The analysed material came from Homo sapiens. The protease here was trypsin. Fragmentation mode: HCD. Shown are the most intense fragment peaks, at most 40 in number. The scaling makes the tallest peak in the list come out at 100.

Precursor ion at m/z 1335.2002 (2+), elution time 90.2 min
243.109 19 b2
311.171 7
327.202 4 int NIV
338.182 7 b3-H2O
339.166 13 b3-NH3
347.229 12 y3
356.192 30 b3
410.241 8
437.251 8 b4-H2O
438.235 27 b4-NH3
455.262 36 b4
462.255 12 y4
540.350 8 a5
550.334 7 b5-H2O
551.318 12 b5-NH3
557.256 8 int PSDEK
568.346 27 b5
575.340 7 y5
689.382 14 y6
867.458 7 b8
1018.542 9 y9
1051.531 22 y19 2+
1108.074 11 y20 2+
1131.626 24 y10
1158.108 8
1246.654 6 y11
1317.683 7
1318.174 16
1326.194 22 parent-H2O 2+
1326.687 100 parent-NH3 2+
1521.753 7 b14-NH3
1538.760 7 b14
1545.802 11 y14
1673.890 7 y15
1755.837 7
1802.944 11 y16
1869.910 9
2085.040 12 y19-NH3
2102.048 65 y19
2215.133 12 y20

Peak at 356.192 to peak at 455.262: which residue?
With a residue mass of 99.068, valine (V) matches the gap of 99.070.

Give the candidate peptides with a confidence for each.
* QNIVLPSDEKGELDLSLENLDLSK (confident)

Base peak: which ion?
The peak at m/z 1326.687 belongs to parent-NH3 2+, i.e. the whole peptide after loss of ammonia.

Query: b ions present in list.
b2, b3, b4, b5, b8 and b14.

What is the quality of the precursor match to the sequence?
The theoretical value, m/z 1335.1976, yields a relative error of +1.9 ppm.

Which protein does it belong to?
OTU domain-containing protein 4 (OTUD4, Q01804), residues 878 to 901.